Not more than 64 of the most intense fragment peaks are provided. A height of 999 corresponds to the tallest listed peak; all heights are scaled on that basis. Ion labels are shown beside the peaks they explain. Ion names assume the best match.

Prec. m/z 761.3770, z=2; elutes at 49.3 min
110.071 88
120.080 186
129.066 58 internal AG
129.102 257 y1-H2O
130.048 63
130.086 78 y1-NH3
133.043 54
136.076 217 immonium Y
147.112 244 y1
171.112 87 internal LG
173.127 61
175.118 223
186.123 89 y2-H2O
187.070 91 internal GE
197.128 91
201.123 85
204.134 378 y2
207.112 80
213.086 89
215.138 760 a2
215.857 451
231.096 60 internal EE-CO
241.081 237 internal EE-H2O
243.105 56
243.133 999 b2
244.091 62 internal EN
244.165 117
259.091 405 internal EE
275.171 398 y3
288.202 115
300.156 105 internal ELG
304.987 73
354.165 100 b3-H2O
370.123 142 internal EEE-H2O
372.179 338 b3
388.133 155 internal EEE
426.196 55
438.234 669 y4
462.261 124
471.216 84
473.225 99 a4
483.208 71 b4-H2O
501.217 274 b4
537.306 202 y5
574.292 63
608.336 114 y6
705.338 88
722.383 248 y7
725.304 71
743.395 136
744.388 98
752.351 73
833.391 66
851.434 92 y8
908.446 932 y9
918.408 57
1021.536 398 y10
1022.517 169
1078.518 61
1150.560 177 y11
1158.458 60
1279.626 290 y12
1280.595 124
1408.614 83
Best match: IEEELGENAVYAGK [almost certain, 99%]
Precursor mass error: +2.4 ppm; Share of listed intensity explained: 73%; Backbone bonds with an ion: 12 of 13; Order taken from the database: I1-E2

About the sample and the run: Digestion protease: trypsin. Peptides were fragmented with HCD and the spectra were recorded on Q Exactive HF-X.